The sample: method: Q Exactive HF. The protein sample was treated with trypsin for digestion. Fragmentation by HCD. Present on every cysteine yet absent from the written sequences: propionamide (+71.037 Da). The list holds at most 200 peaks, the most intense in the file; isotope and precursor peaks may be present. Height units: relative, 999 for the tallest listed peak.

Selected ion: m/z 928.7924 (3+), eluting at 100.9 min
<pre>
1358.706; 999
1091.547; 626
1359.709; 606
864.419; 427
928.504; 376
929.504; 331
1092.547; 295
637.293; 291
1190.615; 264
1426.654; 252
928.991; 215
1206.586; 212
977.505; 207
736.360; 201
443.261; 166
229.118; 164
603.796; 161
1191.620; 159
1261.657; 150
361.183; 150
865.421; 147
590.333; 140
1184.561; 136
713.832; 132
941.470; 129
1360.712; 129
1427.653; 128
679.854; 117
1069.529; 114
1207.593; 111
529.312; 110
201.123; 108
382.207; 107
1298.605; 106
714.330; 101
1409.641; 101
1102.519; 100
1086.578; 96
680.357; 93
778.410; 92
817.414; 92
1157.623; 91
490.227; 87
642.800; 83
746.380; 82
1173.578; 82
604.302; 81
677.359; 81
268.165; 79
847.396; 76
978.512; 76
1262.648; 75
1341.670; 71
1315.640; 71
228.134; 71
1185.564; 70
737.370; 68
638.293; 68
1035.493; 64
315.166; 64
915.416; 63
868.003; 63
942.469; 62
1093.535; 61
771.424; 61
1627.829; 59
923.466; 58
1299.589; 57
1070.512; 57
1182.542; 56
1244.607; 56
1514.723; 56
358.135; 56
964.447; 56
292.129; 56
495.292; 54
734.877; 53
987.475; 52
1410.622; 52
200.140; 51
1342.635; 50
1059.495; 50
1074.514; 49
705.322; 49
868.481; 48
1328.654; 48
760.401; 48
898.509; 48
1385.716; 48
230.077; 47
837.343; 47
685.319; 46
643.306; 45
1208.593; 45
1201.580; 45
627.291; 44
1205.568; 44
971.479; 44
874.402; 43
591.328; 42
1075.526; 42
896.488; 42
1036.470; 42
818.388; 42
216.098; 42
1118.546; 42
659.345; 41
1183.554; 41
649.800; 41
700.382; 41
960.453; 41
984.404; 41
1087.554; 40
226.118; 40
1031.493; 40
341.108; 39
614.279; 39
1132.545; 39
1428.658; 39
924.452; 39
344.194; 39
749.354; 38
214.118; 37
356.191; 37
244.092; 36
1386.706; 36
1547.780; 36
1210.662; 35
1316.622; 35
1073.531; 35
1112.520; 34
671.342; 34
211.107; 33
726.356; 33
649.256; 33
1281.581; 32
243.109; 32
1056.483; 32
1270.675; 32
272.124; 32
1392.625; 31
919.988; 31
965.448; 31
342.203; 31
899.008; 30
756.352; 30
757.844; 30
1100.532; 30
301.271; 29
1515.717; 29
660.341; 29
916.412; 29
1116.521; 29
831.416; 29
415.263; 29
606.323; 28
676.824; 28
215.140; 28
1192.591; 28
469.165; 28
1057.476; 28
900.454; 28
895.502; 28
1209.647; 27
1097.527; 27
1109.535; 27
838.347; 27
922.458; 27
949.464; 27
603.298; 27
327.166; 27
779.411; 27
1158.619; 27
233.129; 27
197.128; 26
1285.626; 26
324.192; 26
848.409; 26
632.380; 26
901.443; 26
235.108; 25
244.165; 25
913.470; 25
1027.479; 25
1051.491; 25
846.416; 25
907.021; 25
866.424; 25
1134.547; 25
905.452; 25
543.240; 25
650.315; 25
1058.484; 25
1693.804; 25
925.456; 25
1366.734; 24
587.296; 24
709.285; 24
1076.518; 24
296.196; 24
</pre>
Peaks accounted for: [(361.183, "y3 +GER"), (490.227, "y4 +E"), (637.293, "y5 +F"), (736.360, "y6 +V"), (864.419, "y7 +Q"), (977.505, "y8 +I"), (1091.547, "y9 +N"), (1190.615, "y10 +V"), (1261.657, "y11 +A"), (1358.706, "y12 +P"), (679.854, "y12++"), (922.458, "y16++"), (1328.654, "y23++"), (344.194, "b3 +KSQ"), (443.261, "b4 +V"), (590.333, "b5 +F"), (677.359, "b6 +S"), (778.410, "b7 +T"), (941.470, "b8 +Y"), (1069.529, "b9 +Q"), (1184.561, "b10 +D"), (1298.605, "b11 +N"), (649.800, "b11++"), (1426.654, "b12 +Q"), (713.832, "b12++"), (1693.804, "b15 +PAV"), (846.416, "y7-H2O"), (1073.531, "y9-H2O"), (1074.514, "y9-NH3"), (1173.578, "y10-NH3"), (587.296, "y10-NH3++"), (1244.607, "y11-NH3"), (1341.670, "y12-NH3"), (671.342, "y12-NH3++"), (734.877, "y13-H2O++"), (327.166, "b3-NH3"), (659.345, "b6-H2O"), (760.401, "b7-H2O"), (923.466, "b8-H2O"), (924.452, "b8-NH3"), (1281.581, "b11-NH3"), (1409.641, "b12-NH3"), (705.322, "b12-NH3++"), (415.263, "a4"), (200.140, "int QV-CO"), (214.118, "int VN"), (216.098, "int SQ"), (226.118, "int QP"), (228.134, "int QV"), (230.077, "int DN"), (235.108, "int FS"), (243.109, "int NQ"), (244.092, "int QD"), (268.165, "int PAV"), (292.129, "int YQ"), (315.166, "int SQV"), (356.191, "int NIQ"), (358.135, "int QDN"), (382.207, "int PAVN"), (495.292, "int PAVNI"), (638.293, "y5 13C"), (680.357, "y12++ 13C"), (714.330, "b12++ 13C"), (737.370, "y6 13C"), (779.411, "b7 13C"), (865.421, "y7 13C"), (866.424, "y7 13C2"), (925.456, "b8-NH3 13C"), (942.469, "b8 13C"), (978.512, "y8 13C"), (1075.526, "y9-NH3 13C"), (1092.547, "y9 13C"), (1185.564, "b10 13C"), (1191.620, "y10 13C"), (1359.709, "y12 13C"), (1360.712, "y12 13C2"), (1427.653, "b12 13C"), (1428.658, "b12 13C2")]
Leading candidate: KSQVFSTYQDNQPAVNIQVFEGER
Match confidence: secure
Modifications: none
Formula: C122H186N34O41
Theoretical neutral mass: 2783.3515 Da
Intensity explained: 58%
Bond coverage: 20 of 23
Protein: Uncharacterized protein (PANT1444_LOCUS8548, A0A7S0EII7)
Neutral mass: 2783.355 Da
Order taken from the database: S2-Q3, G22-R24